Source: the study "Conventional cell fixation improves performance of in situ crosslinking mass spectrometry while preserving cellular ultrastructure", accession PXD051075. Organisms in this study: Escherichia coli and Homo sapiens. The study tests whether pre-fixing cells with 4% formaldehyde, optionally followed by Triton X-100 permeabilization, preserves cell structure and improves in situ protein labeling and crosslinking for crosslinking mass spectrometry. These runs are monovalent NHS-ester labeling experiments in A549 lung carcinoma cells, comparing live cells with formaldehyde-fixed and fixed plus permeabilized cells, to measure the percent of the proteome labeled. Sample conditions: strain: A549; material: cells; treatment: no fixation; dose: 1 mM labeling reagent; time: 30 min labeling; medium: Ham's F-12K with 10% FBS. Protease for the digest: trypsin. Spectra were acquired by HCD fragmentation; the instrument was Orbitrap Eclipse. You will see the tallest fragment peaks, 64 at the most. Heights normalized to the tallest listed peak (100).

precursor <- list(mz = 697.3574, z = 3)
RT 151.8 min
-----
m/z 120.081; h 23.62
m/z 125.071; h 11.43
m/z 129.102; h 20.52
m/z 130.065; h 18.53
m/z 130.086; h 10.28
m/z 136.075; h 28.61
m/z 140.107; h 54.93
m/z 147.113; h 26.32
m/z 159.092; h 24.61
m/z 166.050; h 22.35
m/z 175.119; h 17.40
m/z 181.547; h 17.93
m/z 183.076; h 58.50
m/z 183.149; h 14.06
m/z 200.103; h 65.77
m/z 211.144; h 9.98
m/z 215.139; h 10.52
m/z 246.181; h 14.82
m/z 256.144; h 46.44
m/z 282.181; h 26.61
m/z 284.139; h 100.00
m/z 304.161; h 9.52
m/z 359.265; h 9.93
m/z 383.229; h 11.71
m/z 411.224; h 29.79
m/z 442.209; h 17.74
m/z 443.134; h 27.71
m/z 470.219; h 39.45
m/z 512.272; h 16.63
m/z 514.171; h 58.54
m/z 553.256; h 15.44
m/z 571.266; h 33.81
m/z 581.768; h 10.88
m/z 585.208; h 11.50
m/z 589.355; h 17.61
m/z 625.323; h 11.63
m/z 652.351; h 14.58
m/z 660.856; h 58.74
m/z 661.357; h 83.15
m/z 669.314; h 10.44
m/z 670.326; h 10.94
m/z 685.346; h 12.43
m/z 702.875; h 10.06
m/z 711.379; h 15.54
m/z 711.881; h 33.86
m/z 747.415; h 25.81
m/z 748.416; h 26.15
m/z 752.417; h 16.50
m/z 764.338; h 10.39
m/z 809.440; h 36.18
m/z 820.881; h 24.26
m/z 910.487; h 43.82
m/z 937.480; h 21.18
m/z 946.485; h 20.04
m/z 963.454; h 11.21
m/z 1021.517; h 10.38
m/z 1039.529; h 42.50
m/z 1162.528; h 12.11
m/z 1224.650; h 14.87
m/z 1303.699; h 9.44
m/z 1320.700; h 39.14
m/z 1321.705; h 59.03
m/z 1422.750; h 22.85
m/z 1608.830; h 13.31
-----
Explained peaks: 147.113 [y1+ +K], 246.181 [y2+ +V], 359.265 [y3+ +L], 589.355 [y5+ +TE], 752.417 [y6+ +Y], 809.440 [y7+ +G], 910.487 [y8+ +T], 1039.529 [y9+ +E], 1320.700 [y11+ +PK(+56.03)], 660.856 [y11++], 711.379 [y12++ +T], 200.103 [b2+ +AQ], 669.314 [b5+ +PWW], 129.102 [y1-H2O+], 130.086 [y1-NH3+], 1021.517 [y9-H2O+], 937.480 [y15-NH3++], 183.076 [b2-NH3+], 383.229 [internal-TPK(+56.03)], 411.224 [internal-PK(+56.03)E], 470.219 [internal-PWW], 512.272 [internal-TPK(+56.03)E], 571.266 [internal-PWWT], 136.075 [imm Y], 159.092 [imm W], 661.357 [y11++ isotope], 1321.705 [y11+ isotope]
Leading candidate: AQPWWTPK(+56.03)ETGYTELVK, 0.90
Mods: propionylation on K8 | Explained intensity: 51% | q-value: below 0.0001 | Taxon: Homo sapiens | Precursor neutral mass: 2089.050 Da | Stretches of unproven order: A1-Q2, P3-W5, P7-K8, T13-E14